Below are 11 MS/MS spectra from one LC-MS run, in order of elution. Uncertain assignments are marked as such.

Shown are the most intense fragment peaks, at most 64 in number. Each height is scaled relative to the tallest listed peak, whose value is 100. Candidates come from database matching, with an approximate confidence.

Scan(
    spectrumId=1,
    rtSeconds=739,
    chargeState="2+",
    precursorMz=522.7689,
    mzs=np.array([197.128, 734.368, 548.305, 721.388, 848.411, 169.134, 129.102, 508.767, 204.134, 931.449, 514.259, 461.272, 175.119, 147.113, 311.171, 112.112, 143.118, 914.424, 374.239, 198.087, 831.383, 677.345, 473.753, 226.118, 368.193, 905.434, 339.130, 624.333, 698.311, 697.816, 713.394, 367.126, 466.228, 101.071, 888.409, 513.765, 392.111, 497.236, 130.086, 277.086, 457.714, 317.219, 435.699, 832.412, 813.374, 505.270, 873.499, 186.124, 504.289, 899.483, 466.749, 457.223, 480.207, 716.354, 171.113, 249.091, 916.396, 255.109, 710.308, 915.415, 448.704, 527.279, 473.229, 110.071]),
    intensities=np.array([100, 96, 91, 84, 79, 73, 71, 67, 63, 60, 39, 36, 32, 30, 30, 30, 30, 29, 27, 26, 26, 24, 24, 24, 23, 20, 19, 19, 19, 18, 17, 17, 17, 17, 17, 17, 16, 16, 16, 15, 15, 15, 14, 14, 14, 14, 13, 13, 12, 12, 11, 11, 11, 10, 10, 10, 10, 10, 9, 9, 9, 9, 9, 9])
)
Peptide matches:
* [+26.0157]-LGNGESSGLGK	85%
* other	15%
Mass error: -1.4 ppm; Explained intensity: 58%; Protein's organism: Akkermansia muciniphila; Precursor neutral mass: 1043.523 Da; Stretches of unproven order: none
Explained peaks: [(112.112, "a1"), (129.102, "y1-H2O"), (130.086, "y1-NH3"), (143.118, "internal GL-CO"), (147.113, "y1"), (169.134, "a2"), (171.113, "internal GL"), (186.124, "y2-H2O"), (197.128, "b2"), (204.134, "y2"), (311.171, "b3"), (317.219, "y3"), (368.193, "b4"), (374.239, "y4"), (461.272, "y5"), (480.207, "b5-NH3"), (497.236, "b5"), (513.765, "prec-H2O++"), (514.259, "prec-NH3++"), (548.305, "y6"), (677.345, "y7"), (710.308, "b8-H2O"), (716.354, "y8-H2O"), (734.368, "y8"), (831.383, "y9-NH3"), (848.411, "y9"), (888.409, "y10-NH3"), (905.434, "y10")]

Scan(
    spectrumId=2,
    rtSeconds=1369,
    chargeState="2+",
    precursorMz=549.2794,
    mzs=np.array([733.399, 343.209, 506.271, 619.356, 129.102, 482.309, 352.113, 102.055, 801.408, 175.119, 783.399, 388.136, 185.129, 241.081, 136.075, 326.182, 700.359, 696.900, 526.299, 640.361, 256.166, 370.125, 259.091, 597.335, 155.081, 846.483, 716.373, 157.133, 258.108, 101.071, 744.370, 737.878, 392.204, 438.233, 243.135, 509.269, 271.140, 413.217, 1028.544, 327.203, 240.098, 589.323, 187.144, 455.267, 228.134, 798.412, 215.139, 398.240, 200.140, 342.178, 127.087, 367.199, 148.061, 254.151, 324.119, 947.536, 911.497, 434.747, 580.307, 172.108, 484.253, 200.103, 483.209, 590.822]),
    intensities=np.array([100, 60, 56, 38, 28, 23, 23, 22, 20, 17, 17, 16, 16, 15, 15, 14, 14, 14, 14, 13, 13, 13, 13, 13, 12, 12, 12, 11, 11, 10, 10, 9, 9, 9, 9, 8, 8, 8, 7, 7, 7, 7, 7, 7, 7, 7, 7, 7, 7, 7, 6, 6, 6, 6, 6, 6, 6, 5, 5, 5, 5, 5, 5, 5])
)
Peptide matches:
* LAAAQAALEQ[-17.0265]E	75%
* other	25%
Precursor neutral mass: 1096.544 Da
Explained peaks: [(101.071, "Imm-Q"), (102.055, "Imm-E"), (148.061, "y1"), (157.133, "a2"), (185.129, "b2"), (241.081, "y2-H2O"), (256.166, "b3"), (259.091, "y2"), (327.203, "b4"), (370.125, "y3-H2O"), (388.136, "y3"), (438.233, "b5-NH3"), (455.267, "b5"), (483.209, "y4-H2O"), (509.269, "b6-NH3"), (526.299, "b6"), (580.307, "b7-NH3"), (597.335, "b7")]

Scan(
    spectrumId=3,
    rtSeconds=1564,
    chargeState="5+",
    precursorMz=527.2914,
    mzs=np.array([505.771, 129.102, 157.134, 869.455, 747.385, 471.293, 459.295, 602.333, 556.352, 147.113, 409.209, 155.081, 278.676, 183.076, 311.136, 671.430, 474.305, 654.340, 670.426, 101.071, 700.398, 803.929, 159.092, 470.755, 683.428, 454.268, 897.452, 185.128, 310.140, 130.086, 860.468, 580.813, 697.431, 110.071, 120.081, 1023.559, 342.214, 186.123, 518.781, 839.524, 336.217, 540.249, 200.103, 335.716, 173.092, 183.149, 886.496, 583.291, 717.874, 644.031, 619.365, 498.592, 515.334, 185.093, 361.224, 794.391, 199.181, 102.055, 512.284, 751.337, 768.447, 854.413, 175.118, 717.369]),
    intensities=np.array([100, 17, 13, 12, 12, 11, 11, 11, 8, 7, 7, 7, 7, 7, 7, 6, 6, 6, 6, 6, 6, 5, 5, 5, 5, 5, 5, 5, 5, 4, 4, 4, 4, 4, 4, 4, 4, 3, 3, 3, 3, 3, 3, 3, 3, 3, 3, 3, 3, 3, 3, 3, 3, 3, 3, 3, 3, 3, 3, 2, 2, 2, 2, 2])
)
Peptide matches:
* EAQSTGKPILIWFHHSVGSPPSKK via the M+1 peak	99%
Chemical formula: C121H187N33O33; Explained intensity: 35%; Protein's organism: Akkermansia muciniphila; Precursor neutral mass: 2631.421 Da (M+1 peak); Stretches of unproven order: E1-K7, P8-I9, S16-V17, G18-S19, P21-K23
Explained peaks: [(101.071, "Imm-Q"), (102.055, "a1"), (110.071, "Imm-H"), (120.081, "Imm-F"), (129.102, "y1-H2O"), (130.086, "y1-NH3"), (147.113, "y1"), (159.092, "Imm-W"), (173.092, "a2"), (183.076, "b2-H2O"), (186.123, "y5+++"), (278.676, "y5++"), (311.136, "b3-H2O"), (459.295, "y4"), (498.592, "y13+++"), (512.284, "y10++"), (556.352, "y5"), (580.813, "y11++"), (644.031, "y17+++"), (654.340, "y12++"), (700.398, "y7"), (747.385, "y13++"), (803.929, "y14++"), (860.468, "y15++"), (886.496, "y9"), (1023.559, "y10")]

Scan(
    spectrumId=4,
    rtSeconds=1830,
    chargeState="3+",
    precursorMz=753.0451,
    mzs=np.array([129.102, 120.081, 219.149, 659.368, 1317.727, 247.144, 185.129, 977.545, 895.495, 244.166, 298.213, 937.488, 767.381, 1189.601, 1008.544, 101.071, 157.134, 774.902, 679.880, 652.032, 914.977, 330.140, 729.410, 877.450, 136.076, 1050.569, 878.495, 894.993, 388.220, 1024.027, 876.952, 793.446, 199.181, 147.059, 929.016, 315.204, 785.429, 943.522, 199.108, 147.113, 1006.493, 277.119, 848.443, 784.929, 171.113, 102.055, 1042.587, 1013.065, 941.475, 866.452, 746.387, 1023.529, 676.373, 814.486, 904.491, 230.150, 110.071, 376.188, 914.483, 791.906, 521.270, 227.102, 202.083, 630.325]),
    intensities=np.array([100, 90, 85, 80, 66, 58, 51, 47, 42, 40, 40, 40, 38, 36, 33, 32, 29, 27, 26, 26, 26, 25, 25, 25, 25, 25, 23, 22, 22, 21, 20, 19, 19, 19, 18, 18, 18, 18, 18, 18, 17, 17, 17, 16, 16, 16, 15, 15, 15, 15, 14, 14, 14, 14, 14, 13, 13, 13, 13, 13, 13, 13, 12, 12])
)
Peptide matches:
* VFEEGFGC[+71.0371]PGLIAVHQNPSGK	90%
Chemical formula: C101H153N27O30S; Mass error: +6.1 ppm; Explained intensity: 50%; Protein's organism: Akkermansia muciniphila; Precursor neutral mass: 2256.113 Da; Stretches of unproven order: V1-F2, P9-L11, Q16-N17, P18-G20
Explained peaks: [(101.071, "Imm-Q"), (102.055, "Imm-E"), (110.071, "Imm-H"), (120.081, "Imm-F"), (129.102, "y1-H2O"), (147.113, "y1"), (219.149, "a2"), (247.144, "b2"), (298.213, "internal LIA"), (376.188, "b3"), (388.220, "y4"), (630.325, "y6"), (659.368, "y13++"), (746.387, "y14++"), (767.381, "y7"), (774.902, "y15++"), (848.443, "y16++"), (866.452, "y8"), (876.952, "y17++"), (877.450, "y17++ iso1"), (937.488, "y9"), (941.475, "y18++"), (1050.569, "y10"), (1317.727, "y13")]

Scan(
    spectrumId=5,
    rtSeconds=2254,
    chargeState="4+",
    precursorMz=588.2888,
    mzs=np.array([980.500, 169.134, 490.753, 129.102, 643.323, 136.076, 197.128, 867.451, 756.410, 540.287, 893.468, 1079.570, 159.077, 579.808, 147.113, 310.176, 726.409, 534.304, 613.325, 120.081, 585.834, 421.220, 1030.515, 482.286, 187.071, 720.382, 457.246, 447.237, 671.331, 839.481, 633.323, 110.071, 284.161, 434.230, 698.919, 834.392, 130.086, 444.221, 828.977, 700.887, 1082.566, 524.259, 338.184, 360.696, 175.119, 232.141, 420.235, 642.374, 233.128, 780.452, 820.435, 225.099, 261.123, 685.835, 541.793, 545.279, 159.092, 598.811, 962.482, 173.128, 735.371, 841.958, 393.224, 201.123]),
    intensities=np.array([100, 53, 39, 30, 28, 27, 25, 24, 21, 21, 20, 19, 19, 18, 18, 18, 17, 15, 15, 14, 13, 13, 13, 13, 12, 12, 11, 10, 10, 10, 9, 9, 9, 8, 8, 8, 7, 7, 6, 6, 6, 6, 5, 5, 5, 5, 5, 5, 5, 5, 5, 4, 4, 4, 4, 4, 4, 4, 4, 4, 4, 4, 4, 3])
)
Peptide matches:
* DAADIKNNFDYGGEILMGHLR via the M+1 peak	80%
* other	20%
Precursor neutral mass: 2349.126 Da (M+1 peak)
Explained peaks: [(110.071, "Imm-H"), (120.081, "Imm-F"), (136.076, "Imm-Y"), (159.077, "a2"), (175.119, "y1"), (187.071, "b2"), (482.286, "y4"), (541.793, "y10++"), (613.325, "y5"), (726.409, "y6"), (980.500, "y17-NH3++")]

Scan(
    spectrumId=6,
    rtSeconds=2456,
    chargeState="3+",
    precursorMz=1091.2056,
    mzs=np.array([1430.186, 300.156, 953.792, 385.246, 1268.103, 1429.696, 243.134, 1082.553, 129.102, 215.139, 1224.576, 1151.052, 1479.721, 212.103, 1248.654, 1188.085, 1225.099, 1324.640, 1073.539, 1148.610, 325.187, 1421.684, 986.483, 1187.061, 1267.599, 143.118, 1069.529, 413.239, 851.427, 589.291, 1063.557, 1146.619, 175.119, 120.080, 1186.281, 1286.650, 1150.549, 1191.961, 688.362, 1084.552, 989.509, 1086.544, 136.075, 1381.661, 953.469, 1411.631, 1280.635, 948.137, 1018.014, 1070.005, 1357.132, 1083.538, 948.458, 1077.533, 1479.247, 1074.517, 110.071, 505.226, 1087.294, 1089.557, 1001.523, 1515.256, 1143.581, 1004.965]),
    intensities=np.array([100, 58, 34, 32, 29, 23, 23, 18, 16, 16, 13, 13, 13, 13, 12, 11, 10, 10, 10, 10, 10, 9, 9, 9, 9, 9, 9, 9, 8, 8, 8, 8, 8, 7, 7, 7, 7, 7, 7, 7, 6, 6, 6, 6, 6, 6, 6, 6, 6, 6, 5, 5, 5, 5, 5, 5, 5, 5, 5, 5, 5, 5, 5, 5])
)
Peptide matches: unknown
Precursor neutral mass: 3270.595 Da

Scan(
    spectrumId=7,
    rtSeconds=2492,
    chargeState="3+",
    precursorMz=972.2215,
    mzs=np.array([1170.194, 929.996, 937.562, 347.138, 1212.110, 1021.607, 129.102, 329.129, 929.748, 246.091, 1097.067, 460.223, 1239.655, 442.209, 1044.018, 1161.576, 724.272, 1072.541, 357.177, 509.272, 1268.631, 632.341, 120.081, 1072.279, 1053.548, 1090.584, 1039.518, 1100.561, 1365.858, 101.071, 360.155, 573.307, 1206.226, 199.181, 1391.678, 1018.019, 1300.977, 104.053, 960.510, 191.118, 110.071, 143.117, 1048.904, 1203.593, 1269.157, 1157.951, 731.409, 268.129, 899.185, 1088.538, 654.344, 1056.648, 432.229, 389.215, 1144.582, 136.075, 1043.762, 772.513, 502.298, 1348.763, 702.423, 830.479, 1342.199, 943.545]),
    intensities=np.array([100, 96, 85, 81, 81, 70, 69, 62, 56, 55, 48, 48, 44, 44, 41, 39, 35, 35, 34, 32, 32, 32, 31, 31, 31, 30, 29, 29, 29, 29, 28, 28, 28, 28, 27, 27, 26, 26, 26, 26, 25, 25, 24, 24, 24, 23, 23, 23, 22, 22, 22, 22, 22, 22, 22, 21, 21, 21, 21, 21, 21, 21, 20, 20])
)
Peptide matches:
* AFPSTAPSLPAPPEGKPLVILVVGVNGTGK via the M+1 peak	90%
Chemical formula: C135H221N33O38; Explained intensity: 26%; Protein's organism: Akkermansia muciniphila; Precursor neutral mass: 2913.643 Da (M+1 peak); Stretches of unproven order: A1-F2, P3-L9, P10-A11, P12-K16, P17-V19, V25-K30
Explained peaks: [(120.081, "Imm-F"), (129.102, "y1-H2O"), (191.118, "a2"), (357.177, "internal PSTA"), (509.272, "internal PPEGK"), (632.341, "y7"), (731.409, "y8"), (830.479, "y9"), (899.185, "y28+++"), (937.562, "y19++"), (1021.607, "y21++"), (1056.648, "y11"), (1170.194, "b24++"), (1365.858, "y14")]

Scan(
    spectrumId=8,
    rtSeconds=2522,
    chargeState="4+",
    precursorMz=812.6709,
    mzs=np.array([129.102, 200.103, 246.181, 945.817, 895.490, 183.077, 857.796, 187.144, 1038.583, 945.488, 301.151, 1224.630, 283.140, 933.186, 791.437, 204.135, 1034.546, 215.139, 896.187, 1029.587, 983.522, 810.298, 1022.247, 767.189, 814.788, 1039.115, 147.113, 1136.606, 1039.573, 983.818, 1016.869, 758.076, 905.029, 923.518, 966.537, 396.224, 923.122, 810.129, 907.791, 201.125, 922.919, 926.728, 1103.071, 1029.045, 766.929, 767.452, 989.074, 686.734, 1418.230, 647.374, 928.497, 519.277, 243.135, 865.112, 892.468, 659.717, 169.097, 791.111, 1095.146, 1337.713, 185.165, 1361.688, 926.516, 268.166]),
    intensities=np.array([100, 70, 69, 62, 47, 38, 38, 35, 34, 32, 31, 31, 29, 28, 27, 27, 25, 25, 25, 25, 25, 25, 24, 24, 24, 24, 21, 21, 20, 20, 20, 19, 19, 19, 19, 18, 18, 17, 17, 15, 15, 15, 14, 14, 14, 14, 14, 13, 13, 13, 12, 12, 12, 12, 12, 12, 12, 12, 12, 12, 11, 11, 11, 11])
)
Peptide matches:
* AQTIIENC[+71.0371]VHPDYKNILWDYLKLSDGK	70%
* other	30%
Precursor neutral mass: 3246.654 Da
Explained peaks: [(129.102, "y1-H2O"), (147.113, "y1"), (183.077, "b2-NH3"), (200.103, "b2"), (204.135, "y2"), (283.140, "b3-H2O"), (301.151, "b3"), (396.224, "b4-H2O"), (519.277, "y5"), (647.374, "y6"), (907.791, "y22+++"), (923.518, "y8"), (928.497, "y15++"), (945.488, "y23+++"), (945.817, "y23+++ iso1"), (1016.869, "y25+++"), (1034.546, "y17++"), (1103.071, "y18++"), (1224.630, "y10"), (1337.713, "y11")]

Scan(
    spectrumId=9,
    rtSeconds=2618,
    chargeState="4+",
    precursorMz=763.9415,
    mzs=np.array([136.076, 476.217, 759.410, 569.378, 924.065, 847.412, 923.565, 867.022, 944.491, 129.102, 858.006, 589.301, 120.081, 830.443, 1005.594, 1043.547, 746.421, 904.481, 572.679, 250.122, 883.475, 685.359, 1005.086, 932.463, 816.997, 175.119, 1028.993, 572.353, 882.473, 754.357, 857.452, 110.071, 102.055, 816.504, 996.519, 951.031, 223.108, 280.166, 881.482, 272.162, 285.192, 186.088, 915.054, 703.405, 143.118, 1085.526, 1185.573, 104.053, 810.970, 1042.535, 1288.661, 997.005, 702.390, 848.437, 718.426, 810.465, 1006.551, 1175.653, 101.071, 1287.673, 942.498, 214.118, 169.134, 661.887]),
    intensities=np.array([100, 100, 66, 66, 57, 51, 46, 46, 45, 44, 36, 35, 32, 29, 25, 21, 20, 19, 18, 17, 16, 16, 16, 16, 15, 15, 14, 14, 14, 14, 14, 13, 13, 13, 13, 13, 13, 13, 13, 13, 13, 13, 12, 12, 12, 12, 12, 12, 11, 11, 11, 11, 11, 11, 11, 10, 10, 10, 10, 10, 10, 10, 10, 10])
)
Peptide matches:
* TGIEAGRPVSKLILPVTLYVNAGILPECK via the M+1 peak	99%
Chemical formula: C139H235N35O39S; Explained intensity: 58%; Protein's organism: Akkermansia muciniphila; Precursor neutral mass: 3051.737 Da (M+1 peak); Stretches of unproven order: T1-I3, E4-R7, P8-V9, S10-I13, P15-V16, P26-E27, C28-K29
Explained peaks: [(102.055, "Imm-E"), (129.102, "y1-H2O"), (136.076, "Imm-Y"), (186.088, "internal NA"), (214.118, "internal VN"), (250.122, "y2"), (272.162, "b3"), (476.217, "y4"), (589.301, "y5"), (661.887, "b13++"), (685.359, "b7"), (702.390, "y6"), (718.426, "b14++"), (759.410, "y7"), (816.504, "b16++"), (830.443, "y8"), (858.006, "b17-H2O++"), (867.022, "b17++"), (881.482, "b9"), (915.054, "b18-NH3++"), (923.565, "b18++"), (924.065, "b18++ iso1"), (944.491, "y9"), (1005.086, "b19++"), (1005.594, "b19++ iso1"), (1043.547, "y10")]

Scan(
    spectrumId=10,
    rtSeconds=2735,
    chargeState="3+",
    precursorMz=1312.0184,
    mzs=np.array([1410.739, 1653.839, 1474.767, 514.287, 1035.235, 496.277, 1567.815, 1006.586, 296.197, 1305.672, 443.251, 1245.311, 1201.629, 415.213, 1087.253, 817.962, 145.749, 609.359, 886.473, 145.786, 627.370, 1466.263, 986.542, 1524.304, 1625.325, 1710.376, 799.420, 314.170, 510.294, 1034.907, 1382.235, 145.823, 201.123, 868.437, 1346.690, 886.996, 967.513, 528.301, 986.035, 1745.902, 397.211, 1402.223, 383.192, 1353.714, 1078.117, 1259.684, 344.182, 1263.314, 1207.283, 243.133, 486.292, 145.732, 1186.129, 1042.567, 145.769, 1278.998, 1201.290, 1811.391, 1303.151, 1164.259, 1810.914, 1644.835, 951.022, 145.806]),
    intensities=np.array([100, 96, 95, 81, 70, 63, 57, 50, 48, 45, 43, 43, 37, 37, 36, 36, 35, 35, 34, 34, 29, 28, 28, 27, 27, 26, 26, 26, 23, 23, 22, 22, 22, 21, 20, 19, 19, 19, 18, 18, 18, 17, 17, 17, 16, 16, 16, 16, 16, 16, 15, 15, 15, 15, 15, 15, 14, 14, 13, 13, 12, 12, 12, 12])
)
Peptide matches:
* VTIEALGDSVQGGSTFSEALAQHPRIFDRLFVNMVK via the M+1 peak	99%
Chemical formula: C175H278N48O53S; Explained intensity: 66%; Protein's organism: Akkermansia muciniphila; Precursor neutral mass: 3933.033 Da (M+1 peak); Stretches of unproven order: V1-T2, S14-T15, S17-E18, A19-L20, A21-H23, P24-D28, R29-K36
Explained peaks: [(201.123, "b2"), (243.133, "internal IE"), (296.197, "b3-H2O"), (314.170, "internal IEA"), (344.182, "internal TIE"), (443.251, "b4"), (486.292, "a5"), (496.277, "b5-H2O"), (514.287, "b5"), (609.359, "b6-H2O"), (627.370, "b6"), (799.420, "b8"), (817.962, "y13++"), (868.437, "b9-H2O"), (967.513, "b10-H2O"), (986.035, "y16++"), (986.542, "y16++ iso1"), (1006.586, "y8"), (1078.117, "y18++"), (1186.129, "y20++"), (1207.283, "y33+++"), (1259.684, "y21++"), (1305.672, "prec-H2O+++"), (1353.714, "y23++"), (1382.235, "y24++"), (1402.223, "y25-NH3++"), (1410.739, "y25++"), (1466.263, "y26-NH3++"), (1474.767, "y26++"), (1524.304, "y27++"), (1567.815, "y28++"), (1625.325, "y29++"), (1644.835, "y30-H2O++"), (1653.839, "y30++"), (1710.376, "y31++"), (1745.902, "y32++")]

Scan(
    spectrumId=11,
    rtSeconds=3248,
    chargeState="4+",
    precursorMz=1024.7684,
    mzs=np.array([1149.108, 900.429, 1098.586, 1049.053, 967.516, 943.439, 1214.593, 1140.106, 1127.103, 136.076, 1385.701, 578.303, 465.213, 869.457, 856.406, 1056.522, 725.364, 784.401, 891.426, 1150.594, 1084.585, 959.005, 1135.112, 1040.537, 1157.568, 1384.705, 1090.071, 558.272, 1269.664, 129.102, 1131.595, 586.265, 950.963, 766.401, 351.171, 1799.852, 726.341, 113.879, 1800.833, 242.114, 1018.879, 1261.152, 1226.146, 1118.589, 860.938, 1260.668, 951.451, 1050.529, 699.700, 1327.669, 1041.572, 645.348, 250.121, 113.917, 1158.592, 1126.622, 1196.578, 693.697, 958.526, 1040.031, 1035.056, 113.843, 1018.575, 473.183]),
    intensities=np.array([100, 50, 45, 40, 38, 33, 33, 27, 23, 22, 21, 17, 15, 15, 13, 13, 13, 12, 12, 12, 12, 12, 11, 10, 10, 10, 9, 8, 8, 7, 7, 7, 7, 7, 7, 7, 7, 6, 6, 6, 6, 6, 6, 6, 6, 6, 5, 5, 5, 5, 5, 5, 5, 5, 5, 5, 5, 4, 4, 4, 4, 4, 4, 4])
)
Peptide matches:
* QADWDAALRGVRLDGLPVYVTPGSC[+71.0371]GLGTLSMFLNTCK	90%
Chemical formula: C180H287N49O54S3; Mass error: +1.6 ppm; Explained intensity: 79%; Protein's organism: Akkermansia muciniphila; Precursor neutral mass: 4095.044 Da; Stretches of unproven order: Q1-D14, G15-L16, P17-V18, P22-G23, C37-K38
Explained peaks: [(129.102, "y1-H2O"), (136.076, "Imm-Y"), (242.114, "internal PGS"), (250.121, "y2"), (351.171, "y3"), (465.213, "y4"), (473.183, "internal PGSC[+71.0371]G"), (578.303, "y5"), (586.265, "internal PGSC[+71.0371]GL"), (645.348, "b18+++"), (699.700, "b19+++"), (725.364, "y6"), (766.401, "b21+++"), (784.401, "b14++"), (856.406, "y7"), (860.938, "b16-NH3++"), (869.457, "b16++"), (891.426, "y17-H2O++"), (900.429, "y17++"), (943.439, "y8"), (950.963, "y18++"), (959.005, "b18-NH3++"), (967.516, "b18++"), (1040.031, "b19-H2O++"), (1040.537, "b19-NH3++"), (1049.053, "b19++"), (1056.522, "y9"), (1090.071, "b20-NH3++"), (1098.586, "b20++"), (1140.106, "b21-H2O++"), (1149.108, "b21++"), (1157.568, "y10"), (1196.578, "y11-H2O"), (1214.593, "y11"), (1226.146, "b23++"), (1260.668, "b24-H2O++"), (1261.152, "b24-NH3++"), (1269.664, "b24++"), (1327.669, "y12"), (1384.705, "y13"), (1799.852, "y17")]

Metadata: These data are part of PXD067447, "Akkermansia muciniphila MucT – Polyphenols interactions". Organism of origin: Akkermansia muciniphila ATCC BAA-835. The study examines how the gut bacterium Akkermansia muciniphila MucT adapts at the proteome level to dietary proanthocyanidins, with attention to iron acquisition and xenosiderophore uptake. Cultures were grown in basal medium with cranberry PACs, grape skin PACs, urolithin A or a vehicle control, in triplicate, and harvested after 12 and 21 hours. The sample: strain: MucT (ATCC BAA-835); material: cells; medium: basal medium; treatment: vehicle control; time: 12 h. Proteolytic enzyme: trypsin. Data were collected with HCD fragmentation on Orbitrap Exploris 480.